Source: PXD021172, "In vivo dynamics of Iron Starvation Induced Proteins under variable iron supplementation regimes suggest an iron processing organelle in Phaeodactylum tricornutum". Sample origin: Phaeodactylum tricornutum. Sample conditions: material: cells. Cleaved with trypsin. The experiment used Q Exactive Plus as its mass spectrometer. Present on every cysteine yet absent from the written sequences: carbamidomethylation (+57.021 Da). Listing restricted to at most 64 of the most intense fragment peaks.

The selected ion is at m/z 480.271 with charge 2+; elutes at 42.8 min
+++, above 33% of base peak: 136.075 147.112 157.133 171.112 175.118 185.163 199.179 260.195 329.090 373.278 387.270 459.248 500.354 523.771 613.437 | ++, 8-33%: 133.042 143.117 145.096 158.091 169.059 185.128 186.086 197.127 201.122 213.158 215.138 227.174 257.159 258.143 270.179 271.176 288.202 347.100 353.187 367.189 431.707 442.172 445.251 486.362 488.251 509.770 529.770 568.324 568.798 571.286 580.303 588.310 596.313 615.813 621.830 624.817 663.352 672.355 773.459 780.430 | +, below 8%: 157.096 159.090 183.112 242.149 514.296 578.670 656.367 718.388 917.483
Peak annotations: [(175.118, "y1"), (288.202, "y2"), (387.270, "y3"), (500.354, "y4"), (613.437, "y5"), (773.459, "y6"), (347.100, "b3"), (158.091, "y1-NH3"), (271.176, "y2-NH3"), (169.059, "b2-H2O"), (329.090, "b3-H2O"), (442.172, "b4-H2O"), (133.042, "immonium C(cam)")]
Proposed peptides: {"EGCLLVIR": "99%"}
Calculated monoisotopic mass: 958.5270 Da; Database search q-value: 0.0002; From protein: TOG domain-containing protein (PHATRDRAFT_44942, B7FW69); Taxon: Phaeodactylum tricornutum; Order not fixed by the main ion series: E1-G2